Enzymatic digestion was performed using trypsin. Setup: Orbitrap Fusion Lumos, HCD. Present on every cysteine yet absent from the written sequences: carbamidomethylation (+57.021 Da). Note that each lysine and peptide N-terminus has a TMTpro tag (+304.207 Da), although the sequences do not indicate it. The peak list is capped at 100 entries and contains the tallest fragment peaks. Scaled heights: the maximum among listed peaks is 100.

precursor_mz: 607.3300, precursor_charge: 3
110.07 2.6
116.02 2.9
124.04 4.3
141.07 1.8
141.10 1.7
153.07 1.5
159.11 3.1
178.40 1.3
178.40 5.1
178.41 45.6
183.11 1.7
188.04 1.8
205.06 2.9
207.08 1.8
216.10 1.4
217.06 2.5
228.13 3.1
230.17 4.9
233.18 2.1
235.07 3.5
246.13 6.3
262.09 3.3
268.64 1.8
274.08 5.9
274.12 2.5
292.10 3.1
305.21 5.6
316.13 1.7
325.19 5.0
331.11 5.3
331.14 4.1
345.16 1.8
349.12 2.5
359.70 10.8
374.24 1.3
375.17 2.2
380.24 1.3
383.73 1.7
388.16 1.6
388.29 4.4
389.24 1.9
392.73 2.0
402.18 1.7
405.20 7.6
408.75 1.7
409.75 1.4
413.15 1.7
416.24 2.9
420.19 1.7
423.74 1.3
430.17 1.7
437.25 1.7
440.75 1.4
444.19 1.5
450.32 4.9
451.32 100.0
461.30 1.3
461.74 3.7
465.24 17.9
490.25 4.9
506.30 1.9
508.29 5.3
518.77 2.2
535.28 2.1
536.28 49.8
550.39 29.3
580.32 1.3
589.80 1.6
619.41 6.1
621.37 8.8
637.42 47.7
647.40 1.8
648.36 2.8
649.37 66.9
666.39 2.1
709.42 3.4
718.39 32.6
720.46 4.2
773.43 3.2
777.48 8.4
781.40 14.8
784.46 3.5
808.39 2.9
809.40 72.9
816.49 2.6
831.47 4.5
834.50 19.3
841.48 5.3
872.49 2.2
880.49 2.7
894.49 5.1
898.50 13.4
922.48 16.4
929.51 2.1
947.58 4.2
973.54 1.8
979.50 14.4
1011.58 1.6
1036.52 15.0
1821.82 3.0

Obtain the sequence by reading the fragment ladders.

The precursor ion at m/z 607.3300 carries charge 3+, so its neutral mass is 1818.968 Da.

Reading the y ions from the C-terminus, with water plus a proton (19.018) as the start:
y1 451.32: +432.30 = K(+304.21)
y2 550.39: +99.07 = V
y3 637.42: +87.03 = S
y4 784.46: +147.04 = M(+15.99)
y5 841.48: +57.02 = G
y6 898.50: +57.02 = G
y7 1011.58: +113.08 = L/I
From the last y ion up to MH+: 808.40 = a gap, left open

Reading from the N-terminal end, the b series starts at a proton (1.007):
b1 465.24: +464.23 = C(+57.02) with the terminal +304.21
b2 536.28: +71.04 = A
b3 649.37: +113.09 = L/I
b4 809.40: +160.03 = C(+57.02)
b5 922.48: +113.08 = L/I
b6 979.50: +57.02 = G
b7 1036.52: +57.02 = G

The matched peptide reads CALCIGGM(ox)SVK and has a calculated mass of 1818.965 Da. The ladders do not distinguish L from I.

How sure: very high
Peak labels: 205.06: GM(ox) internal | 207.08: M(ox)S-CO internal | 217.06: M(ox)S-H2O internal | 228.13: IGG internal | 235.07: M(ox)S internal | 246.13: LC-CO internal | 262.09: GGM(ox) internal | 274.08: GM(ox)S-H2O internal | 274.12: LC internal | 292.10: GM(ox)S internal | 305.21: intact tag | 331.14: CIG internal | 345.16: ALC internal | 349.12: GGM(ox)S internal | 375.17: IGGM(ox) internal | 383.73: y4-H2O++ | 388.16: CIGG internal | 392.73: y4++ | 437.25: a1+ | 440.75: y6-H2O++ | 451.32: y1+ | 465.24: b1+ | 506.30: y7++ | 508.29: a2+ | 536.28: b2+ | 550.39: y2+ | 619.41: y3-H2O+ | 621.37: a3+ | 637.42: y3+ | 649.37: b3+ | 720.46: y4-CH4SO+ | 777.48: y5-CH4SO+ | 781.40: a4+ | 784.46: y4+ | 809.40: b4+ | 834.50: y6-CH4SO+ | 841.48: y5+ | 880.49: y6-H2O+ | 894.49: a5+ | 898.50: y6+ | 922.48: b5+ | 947.58: y7-CH4SO+ | 979.50: b6+ | 1011.58: y7+ | 1036.52: b7+